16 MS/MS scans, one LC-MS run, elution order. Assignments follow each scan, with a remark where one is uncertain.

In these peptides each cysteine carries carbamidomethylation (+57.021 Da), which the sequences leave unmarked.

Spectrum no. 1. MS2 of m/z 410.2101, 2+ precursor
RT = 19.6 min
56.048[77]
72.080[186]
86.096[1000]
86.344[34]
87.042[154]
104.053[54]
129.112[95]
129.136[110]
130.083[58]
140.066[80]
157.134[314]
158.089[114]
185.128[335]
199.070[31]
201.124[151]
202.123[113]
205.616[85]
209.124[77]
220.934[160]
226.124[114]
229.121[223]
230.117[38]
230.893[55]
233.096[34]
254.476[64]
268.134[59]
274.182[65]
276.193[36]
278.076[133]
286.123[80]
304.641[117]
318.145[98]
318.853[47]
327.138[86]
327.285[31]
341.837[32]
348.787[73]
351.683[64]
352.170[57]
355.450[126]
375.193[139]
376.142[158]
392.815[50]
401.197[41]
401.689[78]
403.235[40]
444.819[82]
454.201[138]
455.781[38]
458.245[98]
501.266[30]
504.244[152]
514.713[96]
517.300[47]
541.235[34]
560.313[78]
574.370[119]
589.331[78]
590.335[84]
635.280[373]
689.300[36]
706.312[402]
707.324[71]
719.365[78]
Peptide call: IAMEEAR - 0.35
Peak assignments: Imm-L/I at 86.096, Imm-M at 104.053, Imm-R at 129.112, a2 at 157.134, y1-NH3 at 158.089, b2 at 185.128, y5²⁺ at 318.145, y3 at 375.193, precursor-H2O²⁺ at 401.197, precursor-NH3²⁺ at 401.689, y4 at 504.244, y5 at 635.280, y6-NH3 at 689.300, y6 at 706.312

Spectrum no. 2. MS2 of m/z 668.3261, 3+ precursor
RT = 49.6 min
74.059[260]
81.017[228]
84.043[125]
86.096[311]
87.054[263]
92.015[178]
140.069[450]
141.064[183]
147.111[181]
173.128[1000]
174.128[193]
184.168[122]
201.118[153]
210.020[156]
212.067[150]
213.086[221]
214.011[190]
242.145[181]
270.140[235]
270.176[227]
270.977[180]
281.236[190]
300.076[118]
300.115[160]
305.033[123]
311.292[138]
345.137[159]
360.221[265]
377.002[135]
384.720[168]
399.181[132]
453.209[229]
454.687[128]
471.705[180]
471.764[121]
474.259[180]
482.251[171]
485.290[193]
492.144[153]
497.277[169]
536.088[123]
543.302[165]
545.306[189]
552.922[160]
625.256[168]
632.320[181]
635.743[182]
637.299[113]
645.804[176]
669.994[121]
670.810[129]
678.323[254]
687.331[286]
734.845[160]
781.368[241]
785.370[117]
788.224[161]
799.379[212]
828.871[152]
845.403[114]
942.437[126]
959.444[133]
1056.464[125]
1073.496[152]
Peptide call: TVESTLGELNNDQGANNVK - 0.90
Peak assignments: y1²⁺ at 74.059, Imm-E-H2O at 84.043, Imm-L/I at 86.096, Imm-N at 87.054, y1 at 147.111, a2 at 173.128, b2 at 201.118, y3 at 360.221, b4-H2O at 399.181, y9-NH3²⁺ at 471.705, y4 at 474.259, y5 at 545.306, y14-NH3²⁺ at 734.845, y15-NH3²⁺ at 785.370, b8-H2O at 799.379, y8 at 845.403, y9 at 959.444, y10-NH3 at 1056.464, y10 at 1073.496

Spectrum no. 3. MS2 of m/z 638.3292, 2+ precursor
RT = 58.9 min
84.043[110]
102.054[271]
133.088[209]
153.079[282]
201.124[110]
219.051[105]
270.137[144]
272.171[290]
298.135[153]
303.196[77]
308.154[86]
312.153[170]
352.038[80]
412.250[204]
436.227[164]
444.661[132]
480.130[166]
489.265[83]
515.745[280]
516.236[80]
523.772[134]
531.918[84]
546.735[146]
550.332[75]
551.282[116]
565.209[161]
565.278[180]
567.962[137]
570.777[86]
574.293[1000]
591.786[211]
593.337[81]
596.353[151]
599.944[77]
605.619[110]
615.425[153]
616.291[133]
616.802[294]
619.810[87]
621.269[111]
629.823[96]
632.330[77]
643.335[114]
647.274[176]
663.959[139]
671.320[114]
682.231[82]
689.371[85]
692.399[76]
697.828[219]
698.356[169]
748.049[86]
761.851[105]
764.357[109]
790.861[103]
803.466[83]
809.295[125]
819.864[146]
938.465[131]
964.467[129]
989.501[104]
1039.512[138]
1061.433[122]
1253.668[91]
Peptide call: unknown

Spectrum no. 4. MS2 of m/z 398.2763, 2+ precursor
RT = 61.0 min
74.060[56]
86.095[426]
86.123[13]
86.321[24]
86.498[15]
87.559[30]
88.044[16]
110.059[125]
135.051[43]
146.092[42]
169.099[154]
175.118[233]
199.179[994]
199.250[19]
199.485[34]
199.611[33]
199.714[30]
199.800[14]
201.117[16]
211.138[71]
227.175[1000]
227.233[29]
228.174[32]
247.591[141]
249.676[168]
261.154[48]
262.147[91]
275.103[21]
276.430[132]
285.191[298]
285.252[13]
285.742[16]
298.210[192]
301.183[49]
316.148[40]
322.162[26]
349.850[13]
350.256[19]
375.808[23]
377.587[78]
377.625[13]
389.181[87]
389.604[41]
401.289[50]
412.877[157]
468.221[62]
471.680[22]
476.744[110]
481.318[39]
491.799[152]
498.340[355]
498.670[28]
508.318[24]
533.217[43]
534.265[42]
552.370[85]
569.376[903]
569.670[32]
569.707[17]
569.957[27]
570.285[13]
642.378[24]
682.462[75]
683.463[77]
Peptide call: LIAPLIR - 0.55
Peak assignments: Imm-L/I at 86.095, internal-AP at 169.099, y1 at 175.118, a2 at 199.179, b2 at 227.175, y4²⁺ at 249.676, y5²⁺ at 285.191, b3 at 298.210, y3 at 401.289, y4-NH3 at 481.318, y4 at 498.340, y5 at 569.376, y6 at 682.462

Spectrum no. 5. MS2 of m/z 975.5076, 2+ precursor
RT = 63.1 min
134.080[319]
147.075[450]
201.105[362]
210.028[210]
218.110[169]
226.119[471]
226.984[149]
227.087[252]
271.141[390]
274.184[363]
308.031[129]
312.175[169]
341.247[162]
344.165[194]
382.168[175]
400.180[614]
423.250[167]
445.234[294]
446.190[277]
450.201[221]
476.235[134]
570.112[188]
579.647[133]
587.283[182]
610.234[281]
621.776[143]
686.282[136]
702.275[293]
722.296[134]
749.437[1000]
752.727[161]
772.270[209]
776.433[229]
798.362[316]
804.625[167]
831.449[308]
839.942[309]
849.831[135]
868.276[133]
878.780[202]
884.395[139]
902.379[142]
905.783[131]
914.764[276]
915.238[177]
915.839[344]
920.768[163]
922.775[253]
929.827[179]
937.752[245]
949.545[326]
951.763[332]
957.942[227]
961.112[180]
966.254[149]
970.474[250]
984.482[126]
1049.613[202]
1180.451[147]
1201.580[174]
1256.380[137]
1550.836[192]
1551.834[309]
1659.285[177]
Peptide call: EAAQPAGNYVTVPLNIHR - 0.90
Peak assignments: internal-PAG at 226.119, y2 at 312.175, b4-H2O at 382.168, b4 at 400.180, b8-NH3 at 722.296, y6 at 749.437, y15²⁺ at 839.942, b9-H2O at 884.395, y8 at 949.545, b12 at 1201.580, y14 at 1550.836, y14 isotope at 1551.834

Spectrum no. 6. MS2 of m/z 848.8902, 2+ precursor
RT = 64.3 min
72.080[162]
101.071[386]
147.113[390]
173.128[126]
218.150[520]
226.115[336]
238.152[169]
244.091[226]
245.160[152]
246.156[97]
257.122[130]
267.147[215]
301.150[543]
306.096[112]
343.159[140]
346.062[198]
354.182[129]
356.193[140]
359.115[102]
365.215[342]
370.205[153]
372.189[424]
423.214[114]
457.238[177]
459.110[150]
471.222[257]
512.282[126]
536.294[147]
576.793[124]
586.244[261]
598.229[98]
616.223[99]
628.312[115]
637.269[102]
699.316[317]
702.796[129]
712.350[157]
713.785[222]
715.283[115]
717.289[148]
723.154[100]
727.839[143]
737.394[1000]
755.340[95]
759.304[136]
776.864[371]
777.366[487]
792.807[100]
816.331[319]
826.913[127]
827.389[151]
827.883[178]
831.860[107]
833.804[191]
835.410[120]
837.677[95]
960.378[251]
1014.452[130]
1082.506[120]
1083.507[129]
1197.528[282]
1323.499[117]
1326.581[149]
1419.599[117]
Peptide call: no peptide assigned

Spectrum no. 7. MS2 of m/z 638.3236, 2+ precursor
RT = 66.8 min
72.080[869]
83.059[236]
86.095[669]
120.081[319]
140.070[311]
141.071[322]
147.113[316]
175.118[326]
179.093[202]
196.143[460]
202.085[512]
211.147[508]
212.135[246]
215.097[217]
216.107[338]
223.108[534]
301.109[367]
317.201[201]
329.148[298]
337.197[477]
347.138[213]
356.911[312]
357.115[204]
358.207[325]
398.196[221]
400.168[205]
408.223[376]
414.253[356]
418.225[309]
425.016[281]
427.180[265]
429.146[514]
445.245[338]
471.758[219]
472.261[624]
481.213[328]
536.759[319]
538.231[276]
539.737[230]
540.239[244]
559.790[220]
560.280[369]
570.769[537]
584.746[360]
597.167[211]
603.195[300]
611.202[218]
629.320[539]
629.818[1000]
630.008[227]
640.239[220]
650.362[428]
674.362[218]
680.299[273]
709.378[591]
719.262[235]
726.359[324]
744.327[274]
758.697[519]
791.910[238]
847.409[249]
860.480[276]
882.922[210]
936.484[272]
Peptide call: unidentified

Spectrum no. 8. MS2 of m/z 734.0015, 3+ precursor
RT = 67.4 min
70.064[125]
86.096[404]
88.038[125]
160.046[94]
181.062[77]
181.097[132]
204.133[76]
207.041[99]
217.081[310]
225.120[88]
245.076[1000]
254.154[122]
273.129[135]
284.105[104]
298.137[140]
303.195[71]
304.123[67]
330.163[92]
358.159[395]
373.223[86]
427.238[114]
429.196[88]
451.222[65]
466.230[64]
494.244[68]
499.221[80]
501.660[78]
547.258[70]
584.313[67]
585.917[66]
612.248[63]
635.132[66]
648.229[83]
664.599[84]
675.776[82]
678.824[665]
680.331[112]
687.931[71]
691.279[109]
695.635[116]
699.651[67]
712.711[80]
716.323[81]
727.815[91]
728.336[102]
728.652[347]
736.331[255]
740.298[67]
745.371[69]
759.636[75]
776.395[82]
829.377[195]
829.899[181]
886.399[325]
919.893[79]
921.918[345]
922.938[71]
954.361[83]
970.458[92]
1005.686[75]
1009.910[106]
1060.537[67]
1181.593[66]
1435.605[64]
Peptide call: DELANWDPEMVHEETTVGK - 0.90
Peak assignments: Imm-P at 70.064, Imm-L/I at 86.096, a1 at 88.038, y2 at 204.133, a2 at 217.081, b2 at 245.076, a3 at 330.163, b3 at 358.159, b4 at 429.196, y12²⁺ at 678.824, y13²⁺ at 736.331, y7-H2O at 745.371, y14²⁺ at 829.377, y15²⁺ at 886.399, y16²⁺ at 921.918

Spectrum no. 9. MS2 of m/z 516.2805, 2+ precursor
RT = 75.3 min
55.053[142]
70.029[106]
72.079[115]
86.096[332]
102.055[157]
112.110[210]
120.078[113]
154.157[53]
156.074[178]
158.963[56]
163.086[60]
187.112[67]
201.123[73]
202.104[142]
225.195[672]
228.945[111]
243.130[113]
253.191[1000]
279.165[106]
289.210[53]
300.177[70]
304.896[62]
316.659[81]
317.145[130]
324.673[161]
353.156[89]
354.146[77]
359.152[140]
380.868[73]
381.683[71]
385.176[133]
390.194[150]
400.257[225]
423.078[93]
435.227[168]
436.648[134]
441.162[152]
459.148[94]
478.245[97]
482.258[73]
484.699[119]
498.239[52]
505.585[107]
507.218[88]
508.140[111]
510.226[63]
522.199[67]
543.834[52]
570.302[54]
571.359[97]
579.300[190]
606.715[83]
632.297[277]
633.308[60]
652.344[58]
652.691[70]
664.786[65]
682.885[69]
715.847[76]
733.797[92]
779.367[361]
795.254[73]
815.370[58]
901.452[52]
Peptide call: none found

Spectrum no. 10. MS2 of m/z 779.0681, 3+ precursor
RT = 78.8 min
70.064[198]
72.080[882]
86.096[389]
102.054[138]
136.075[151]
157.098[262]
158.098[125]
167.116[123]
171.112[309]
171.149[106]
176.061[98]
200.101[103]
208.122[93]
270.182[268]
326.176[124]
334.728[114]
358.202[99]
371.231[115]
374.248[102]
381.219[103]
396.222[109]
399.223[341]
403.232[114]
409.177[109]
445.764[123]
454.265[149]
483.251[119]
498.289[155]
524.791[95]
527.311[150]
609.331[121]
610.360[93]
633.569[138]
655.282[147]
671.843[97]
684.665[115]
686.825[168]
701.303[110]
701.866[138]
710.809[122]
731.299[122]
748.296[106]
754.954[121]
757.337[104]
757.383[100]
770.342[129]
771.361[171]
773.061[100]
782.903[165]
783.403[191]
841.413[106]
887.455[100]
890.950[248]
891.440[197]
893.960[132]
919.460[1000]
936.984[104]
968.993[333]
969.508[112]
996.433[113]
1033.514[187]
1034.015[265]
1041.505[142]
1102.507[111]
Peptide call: LGVEVGTDVTM(ox)GIRPEDVYLR - 0.90
Peak assignments: Imm-P at 70.064, Imm-V at 72.080, Imm-L/I at 86.096, Imm-E at 102.054, Imm-Y at 136.075, internal-GV at 157.098, b2 at 171.112, b3 at 270.182, b4-H2O at 381.219, b4 at 399.223, b5 at 498.289, y10²⁺ at 609.331, precursor-H2O³⁺ at 773.061, y13²⁺ at 782.903, y13²⁺ isotope at 783.403, y16-CH4SO²⁺ at 887.455, y15²⁺ at 890.950, y7 at 891.440, y16²⁺ at 919.460, y17²⁺ at 968.993, y18²⁺ at 1033.514, y18²⁺ isotope at 1034.015

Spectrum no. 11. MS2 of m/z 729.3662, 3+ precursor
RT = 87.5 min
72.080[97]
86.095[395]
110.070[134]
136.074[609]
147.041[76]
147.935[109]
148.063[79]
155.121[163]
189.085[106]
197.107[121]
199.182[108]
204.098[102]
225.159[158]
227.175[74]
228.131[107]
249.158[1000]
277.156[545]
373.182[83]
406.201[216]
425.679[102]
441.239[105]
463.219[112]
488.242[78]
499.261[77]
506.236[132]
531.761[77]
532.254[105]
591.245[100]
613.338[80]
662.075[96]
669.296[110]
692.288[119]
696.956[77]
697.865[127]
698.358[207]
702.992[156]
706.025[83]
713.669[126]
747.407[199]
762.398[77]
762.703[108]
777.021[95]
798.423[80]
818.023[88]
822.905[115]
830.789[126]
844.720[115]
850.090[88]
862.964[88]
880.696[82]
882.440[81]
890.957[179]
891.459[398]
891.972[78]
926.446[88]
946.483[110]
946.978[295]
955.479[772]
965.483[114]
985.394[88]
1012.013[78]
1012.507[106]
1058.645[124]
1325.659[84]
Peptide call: YIEGETVADVLDHEEVVLR - 0.90
Peak assignments: Imm-V at 72.080, Imm-L/I at 86.095, Imm-H at 110.070, Imm-Y at 136.074, a2 at 249.158, b2 at 277.156, b3 at 406.201, y7²⁺ at 441.239, b4 at 463.219, y12²⁺ at 697.865, y13²⁺ at 747.407, y16-NH3²⁺ at 882.440, y16²⁺ at 890.957, y17-H2O²⁺ at 946.483, y17-NH3²⁺ at 946.978, y17²⁺ at 955.479, y18²⁺ at 1012.013, y18²⁺ isotope at 1012.507

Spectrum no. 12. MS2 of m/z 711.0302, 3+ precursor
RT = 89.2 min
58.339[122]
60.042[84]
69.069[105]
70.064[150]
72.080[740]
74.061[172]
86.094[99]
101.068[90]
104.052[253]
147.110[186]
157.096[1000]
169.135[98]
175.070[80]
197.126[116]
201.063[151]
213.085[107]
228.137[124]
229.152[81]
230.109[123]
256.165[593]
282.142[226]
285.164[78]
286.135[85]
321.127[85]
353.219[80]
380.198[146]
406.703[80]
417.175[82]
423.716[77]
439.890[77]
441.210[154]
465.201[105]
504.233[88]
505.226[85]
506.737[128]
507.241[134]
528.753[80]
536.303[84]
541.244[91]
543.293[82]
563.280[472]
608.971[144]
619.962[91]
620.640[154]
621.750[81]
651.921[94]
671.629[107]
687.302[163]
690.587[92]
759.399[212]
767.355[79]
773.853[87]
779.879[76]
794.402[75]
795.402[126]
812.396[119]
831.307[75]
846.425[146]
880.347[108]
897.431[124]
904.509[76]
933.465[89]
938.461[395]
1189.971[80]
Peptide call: unknown

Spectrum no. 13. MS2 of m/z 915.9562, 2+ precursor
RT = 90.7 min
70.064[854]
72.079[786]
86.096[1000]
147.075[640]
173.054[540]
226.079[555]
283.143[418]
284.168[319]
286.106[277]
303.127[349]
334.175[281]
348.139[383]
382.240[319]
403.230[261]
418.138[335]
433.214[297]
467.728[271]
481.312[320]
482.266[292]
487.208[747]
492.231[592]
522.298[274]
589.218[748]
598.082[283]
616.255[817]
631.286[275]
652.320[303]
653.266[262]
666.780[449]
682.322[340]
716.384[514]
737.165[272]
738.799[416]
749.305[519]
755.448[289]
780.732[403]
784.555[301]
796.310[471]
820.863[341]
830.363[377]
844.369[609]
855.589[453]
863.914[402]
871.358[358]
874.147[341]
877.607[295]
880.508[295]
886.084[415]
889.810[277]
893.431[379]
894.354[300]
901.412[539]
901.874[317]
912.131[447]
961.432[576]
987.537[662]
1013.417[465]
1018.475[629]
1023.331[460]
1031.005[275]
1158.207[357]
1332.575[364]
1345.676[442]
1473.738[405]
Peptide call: SGDVQEVEVTAEELIGR - 0.90
Peak assignments: Imm-V at 72.079, Imm-L/I at 86.096, b5 at 487.208, b6 at 616.255, y6 at 716.384, b8 at 844.369, y16-NH3²⁺ at 863.914, y9 at 987.537

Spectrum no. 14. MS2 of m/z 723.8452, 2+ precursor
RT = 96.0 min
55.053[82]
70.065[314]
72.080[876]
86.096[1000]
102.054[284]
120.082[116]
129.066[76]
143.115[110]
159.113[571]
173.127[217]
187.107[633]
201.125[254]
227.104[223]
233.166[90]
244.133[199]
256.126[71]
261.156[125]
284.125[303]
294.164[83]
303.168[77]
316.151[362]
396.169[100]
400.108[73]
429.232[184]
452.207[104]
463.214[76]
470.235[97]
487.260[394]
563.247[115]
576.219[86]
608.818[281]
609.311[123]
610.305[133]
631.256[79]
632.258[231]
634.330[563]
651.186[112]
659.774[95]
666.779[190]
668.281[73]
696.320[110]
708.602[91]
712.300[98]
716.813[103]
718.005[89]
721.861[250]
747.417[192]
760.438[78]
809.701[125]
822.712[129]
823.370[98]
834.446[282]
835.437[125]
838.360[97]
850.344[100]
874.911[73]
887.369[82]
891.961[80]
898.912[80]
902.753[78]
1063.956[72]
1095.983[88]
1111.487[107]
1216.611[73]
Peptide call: unknown

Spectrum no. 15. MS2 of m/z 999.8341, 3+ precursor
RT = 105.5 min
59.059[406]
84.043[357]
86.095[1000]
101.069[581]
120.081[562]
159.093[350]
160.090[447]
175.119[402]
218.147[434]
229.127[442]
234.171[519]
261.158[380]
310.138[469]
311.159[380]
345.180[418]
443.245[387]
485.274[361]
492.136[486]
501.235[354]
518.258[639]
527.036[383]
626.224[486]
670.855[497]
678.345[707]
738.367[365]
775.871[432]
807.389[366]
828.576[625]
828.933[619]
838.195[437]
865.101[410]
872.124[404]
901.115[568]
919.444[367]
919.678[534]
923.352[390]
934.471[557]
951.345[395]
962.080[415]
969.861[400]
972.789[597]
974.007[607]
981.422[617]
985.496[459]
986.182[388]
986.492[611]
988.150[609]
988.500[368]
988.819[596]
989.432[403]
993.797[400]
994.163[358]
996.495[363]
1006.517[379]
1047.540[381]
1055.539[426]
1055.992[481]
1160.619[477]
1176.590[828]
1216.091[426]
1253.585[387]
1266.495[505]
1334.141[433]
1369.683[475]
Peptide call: no reliable match

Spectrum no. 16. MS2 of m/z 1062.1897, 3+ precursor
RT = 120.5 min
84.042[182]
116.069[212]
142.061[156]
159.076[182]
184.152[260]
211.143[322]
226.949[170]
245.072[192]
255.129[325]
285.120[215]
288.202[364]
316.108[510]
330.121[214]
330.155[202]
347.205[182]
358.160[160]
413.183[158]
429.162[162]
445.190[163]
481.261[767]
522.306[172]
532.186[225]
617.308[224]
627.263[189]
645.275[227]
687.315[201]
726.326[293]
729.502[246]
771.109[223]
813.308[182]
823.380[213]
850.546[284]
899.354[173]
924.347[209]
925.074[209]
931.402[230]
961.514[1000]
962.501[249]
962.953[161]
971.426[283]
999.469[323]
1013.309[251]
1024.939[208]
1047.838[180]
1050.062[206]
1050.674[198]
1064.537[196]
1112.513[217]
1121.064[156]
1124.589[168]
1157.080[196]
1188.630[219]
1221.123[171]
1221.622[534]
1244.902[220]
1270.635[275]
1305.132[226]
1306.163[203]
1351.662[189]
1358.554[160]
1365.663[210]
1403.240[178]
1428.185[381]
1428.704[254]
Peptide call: unidentified

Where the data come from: Sample organism: Haloferax mediterranei ATCC 33500. Conditions of this sample: strain: R-4 (ATCC 33500); material: membrane fraction (detergent micelles); genotype: wild type; treatment: anaerobic with 50 mM nitrate (denitrifying); time: 6 days anaerobic incubation; medium: 20% salt water with 0.5% yeast extract; extract: Triton X-100 solubilised membrane proteins; method: reversed-phase peptide LC, positive ESI QTOF, Auto MS/MS. Cleavage enzyme: trypsin. Fragmentation: CID.